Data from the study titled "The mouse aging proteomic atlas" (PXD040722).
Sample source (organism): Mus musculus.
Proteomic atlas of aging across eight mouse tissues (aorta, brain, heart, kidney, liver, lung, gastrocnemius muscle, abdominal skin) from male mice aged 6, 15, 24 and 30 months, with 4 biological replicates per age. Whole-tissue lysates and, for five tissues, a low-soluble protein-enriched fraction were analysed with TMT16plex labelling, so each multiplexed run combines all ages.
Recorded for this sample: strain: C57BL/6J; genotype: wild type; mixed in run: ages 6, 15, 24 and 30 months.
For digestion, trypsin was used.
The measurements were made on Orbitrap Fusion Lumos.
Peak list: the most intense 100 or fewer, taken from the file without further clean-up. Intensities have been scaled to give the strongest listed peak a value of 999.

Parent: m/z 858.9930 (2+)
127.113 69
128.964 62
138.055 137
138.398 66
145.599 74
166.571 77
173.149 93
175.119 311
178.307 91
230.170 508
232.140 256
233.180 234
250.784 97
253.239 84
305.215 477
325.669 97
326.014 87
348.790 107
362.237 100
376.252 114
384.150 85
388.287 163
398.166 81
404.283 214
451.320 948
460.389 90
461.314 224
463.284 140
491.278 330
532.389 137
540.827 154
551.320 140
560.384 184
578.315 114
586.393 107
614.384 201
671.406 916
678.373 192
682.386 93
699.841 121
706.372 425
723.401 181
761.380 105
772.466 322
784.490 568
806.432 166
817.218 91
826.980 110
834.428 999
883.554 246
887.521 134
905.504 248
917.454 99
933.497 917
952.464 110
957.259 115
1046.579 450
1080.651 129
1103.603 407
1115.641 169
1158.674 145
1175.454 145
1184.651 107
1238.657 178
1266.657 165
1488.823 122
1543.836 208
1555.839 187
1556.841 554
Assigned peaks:
mz,ion
451.320,y1
614.384,y2
671.406,y3
784.490,y4
883.554,y5
678.373,y9(2+)
362.237,b1
491.278,b2
578.315,b3
706.372,b4
834.428,b5
933.497,b6
1046.579,b7
1103.603,b8
1266.657,b9
463.284,a2
806.432,a5
905.504,a6
305.215,intact tag
Likeliest peptide: (tmtpro)-GESQQVLGYK(tmtpro)
Confidence in the match: 0.99
Close rivals: nothing close
Precursor mass error: +0.7 ppm; Explained intensity: 51%; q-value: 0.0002; Precursor neutral mass: 1715.971 Da